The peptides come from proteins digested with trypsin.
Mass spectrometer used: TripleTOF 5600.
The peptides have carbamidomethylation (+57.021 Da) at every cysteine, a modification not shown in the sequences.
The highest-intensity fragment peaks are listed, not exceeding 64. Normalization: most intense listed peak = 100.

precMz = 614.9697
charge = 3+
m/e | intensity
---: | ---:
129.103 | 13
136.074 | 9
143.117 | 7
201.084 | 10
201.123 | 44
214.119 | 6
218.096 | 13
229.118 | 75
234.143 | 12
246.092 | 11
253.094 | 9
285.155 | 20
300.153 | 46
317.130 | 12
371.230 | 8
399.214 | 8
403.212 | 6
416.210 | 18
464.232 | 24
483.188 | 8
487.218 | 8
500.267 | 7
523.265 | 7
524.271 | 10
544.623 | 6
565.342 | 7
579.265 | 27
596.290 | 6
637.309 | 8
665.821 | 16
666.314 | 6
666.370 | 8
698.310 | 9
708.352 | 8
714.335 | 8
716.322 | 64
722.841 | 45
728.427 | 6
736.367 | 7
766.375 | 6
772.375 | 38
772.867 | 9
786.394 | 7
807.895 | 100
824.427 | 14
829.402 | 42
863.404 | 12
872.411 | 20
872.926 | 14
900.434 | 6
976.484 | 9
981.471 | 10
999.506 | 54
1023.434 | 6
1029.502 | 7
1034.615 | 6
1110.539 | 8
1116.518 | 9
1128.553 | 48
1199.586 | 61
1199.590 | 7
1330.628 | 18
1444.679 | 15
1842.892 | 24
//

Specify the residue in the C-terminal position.
Lysine, i.e. K.

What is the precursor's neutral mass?
Multiplying (m/z − 1.00728) by 3 gives a neutral mass of 1841.887 Da.

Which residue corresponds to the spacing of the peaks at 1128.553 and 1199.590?
Measured gap 71.037 versus residue mass 71.037: a match to alanine (A).

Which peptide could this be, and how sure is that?
VEAVNMAEGIIHDTESK [0.99]

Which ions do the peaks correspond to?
[(129.10, "y1-H2O"), (201.12, "a2"), (214.12, "int VN"), (218.10, "int NM-CO"), (229.12, "b2"), (234.14, "y2"), (246.09, "int NM"), (253.09, "int HD"), (285.16, "int AVN"), (300.15, "b3"), (317.13, "int NMA"), (464.23, "y4"), (500.27, "y9++"), (579.27, "y5"), (665.82, "y12++"), (698.31, "b7-NH3"), (714.34, "y13-NH3++"), (716.32, "y6"), (722.84, "y13++"), (772.38, "y14++"), (807.90, "y15++"), (829.40, "y7"), (863.40, "y16-H2O++"), (872.41, "y16++"), (999.51, "y9"), (1110.54, "b11-NH3"), (1128.55, "y10"), (1199.59, "y11"), (1330.63, "y12"), (1444.68, "y13"), (1842.89, "parent")]

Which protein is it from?
Stress-70 protein, mitochondrial (HSPA9, A0A287ADJ2), residues 579 to 595 (shared; other genes: 7).

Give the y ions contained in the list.
y2, y4, y5, y6, y7, y9, y10, y11, y12, y13, y14, y15 and y16.

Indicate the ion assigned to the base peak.
The ion y15++ gives the peak at m/z 807.895; it corresponds to the last 15 residues (AVNMAEGIIHDTESK), charge 2+.